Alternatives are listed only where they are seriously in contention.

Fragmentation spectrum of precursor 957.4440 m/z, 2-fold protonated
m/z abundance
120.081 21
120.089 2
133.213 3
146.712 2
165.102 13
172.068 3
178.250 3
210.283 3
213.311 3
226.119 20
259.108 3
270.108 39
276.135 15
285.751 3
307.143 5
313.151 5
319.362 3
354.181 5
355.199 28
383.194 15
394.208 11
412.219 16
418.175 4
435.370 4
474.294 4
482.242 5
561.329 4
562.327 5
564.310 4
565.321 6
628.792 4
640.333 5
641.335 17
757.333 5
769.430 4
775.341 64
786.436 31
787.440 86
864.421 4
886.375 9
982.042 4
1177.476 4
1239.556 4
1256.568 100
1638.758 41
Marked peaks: 1256.568 y_10, 775.341 y_6, 1638.758 y_14, 270.108 internal PGD, 120.081 imm(F), 226.119 internal QP, 276.135 b_2, 383.194 internal PGDI, 886.375 y_7-NH3, 307.143 y_2, 757.333 y_6-H2O, 628.792 y_10++, 418.175 y_3-NH3, 259.108 b_2-NH3
Proposed sequence: FQPGDIPQQQPQDQC[+57.0215]K
Confidence: highly likely
Mods: carbamidomethylation on C15
Chemical formula: C81H124N24O28S
Mass error: -0.2 ppm
Matched intensity: 54%
Protein match: Uncharacterized protein LOC113504854 (LOC113504854, A0A7E5WQU5)
Residues: 64-79
Organism: Trichoplusia ni
Residues whose order the peaks leave open: F1-Q2, P3-I6, P7-Q10, P11-Q14, C15-K16

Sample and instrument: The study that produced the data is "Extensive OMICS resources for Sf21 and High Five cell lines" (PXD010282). The study covers Spodoptera frugiperda and Trichoplusia ni. Experimental condition: strain: High Five; material: cells; extract: tryptic peptides, high pH reversed-phase prefractionated; method: MaxQuant Andromeda peak list, HCD FTMS. Proteolytic enzyme: trypsin. The software merged each recognised isotope cluster into one peak at charge 1.